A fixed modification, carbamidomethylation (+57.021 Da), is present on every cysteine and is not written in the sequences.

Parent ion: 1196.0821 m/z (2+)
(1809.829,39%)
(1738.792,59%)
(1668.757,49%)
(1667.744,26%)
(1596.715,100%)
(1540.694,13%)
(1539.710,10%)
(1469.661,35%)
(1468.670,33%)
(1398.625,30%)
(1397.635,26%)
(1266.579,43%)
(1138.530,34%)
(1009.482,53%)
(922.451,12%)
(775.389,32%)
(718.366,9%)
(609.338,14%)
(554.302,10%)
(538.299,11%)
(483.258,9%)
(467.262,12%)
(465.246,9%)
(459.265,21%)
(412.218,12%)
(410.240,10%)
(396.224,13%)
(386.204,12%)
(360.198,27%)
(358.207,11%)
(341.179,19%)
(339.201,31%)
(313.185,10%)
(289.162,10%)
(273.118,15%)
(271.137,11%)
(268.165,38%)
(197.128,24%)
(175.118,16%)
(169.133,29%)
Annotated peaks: 169.133 [int PV-CO] | 175.118 [y1] | 197.128 [int PV] | 268.165 [int PVA] | 271.137 [int AAAG] | 289.162 [y2] | 313.185 [int VAAA] | 339.201 [int PVAA] | 341.179 [int GSPV] | 358.207 [a5] | 360.198 [y3] | 386.204 [b5] | 410.240 [int PVAAA] | 459.265 [y4] | 465.246 [b6-H2O] | 467.262 [int PVAAAG] | 483.258 [b6] | 718.366 [y6] | 775.389 [y7] | 922.451 [y8] | 1009.482 [y9] | 1138.530 [y10] | 1266.579 [y11] | 1397.635 [y12] | 1468.670 [y13] | 1469.661 [y13 iso1] | 1539.710 [y14] | 1596.715 [y15] | 1667.744 [y16] | 1668.757 [y16 iso1] | 1738.792 [y17] | 1809.829 [y18]
Candidate: GALGSPVAAAGAAMQESFGCVVANR
Match confidence: secure, 99%
Mods: only the fixed ones; Chemical formula: C100H163N31O33S2; Share of listed intensity explained: 88%; Bonds covered: 19 of 24; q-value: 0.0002; Measured neutral mass: 2390.150 Da

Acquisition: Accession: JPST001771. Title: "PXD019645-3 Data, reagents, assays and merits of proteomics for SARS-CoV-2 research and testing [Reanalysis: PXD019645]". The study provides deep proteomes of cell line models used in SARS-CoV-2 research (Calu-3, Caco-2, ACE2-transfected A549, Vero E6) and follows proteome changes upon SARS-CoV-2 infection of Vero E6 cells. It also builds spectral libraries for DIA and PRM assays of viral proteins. Sample conditions: material: cells. Proteins were proteolysed with trypsin. The mass spectrometer used for acquisition was Orbitrap Fusion Lumos.